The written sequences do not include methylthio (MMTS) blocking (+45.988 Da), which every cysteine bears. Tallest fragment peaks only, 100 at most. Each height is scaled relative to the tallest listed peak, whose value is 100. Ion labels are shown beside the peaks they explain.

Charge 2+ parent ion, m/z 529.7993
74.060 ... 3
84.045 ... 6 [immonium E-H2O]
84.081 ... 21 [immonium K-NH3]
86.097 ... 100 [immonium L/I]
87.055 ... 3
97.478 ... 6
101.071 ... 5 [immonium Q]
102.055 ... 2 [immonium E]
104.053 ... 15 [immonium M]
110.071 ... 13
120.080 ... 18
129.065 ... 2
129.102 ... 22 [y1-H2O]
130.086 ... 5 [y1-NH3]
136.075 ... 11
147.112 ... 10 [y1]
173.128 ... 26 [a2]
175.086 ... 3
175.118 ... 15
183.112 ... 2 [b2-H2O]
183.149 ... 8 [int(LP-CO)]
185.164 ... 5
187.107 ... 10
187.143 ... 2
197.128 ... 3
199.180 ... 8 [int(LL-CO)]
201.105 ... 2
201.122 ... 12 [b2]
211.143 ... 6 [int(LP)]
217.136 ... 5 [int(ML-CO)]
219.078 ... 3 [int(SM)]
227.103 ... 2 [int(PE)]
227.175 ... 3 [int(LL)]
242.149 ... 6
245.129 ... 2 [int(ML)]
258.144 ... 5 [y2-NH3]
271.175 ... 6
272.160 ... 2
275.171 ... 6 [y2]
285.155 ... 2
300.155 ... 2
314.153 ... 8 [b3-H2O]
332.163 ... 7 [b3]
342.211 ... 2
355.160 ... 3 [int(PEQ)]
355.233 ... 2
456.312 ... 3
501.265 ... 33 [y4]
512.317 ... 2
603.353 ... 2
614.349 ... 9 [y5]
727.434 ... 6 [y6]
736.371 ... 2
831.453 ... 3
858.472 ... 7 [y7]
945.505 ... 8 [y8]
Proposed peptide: ISMLLPEQK
Match probability: 0.99
Modifications: none | Precursor mass error: -0.1 ppm | Backbone bonds with an ion: 7 of 8 | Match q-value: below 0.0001 | Residues whose order the peaks leave open: P6-E7

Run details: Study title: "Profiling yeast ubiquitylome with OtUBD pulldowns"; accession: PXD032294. The sample is from Saccharomyces cerevisiae. Recorded for this sample: material: whole cell lysate, affinity pulldown eluate; medium: YPD; time: mid-exponential phase. Digestion: trypsin. Instrument: Q Exactive.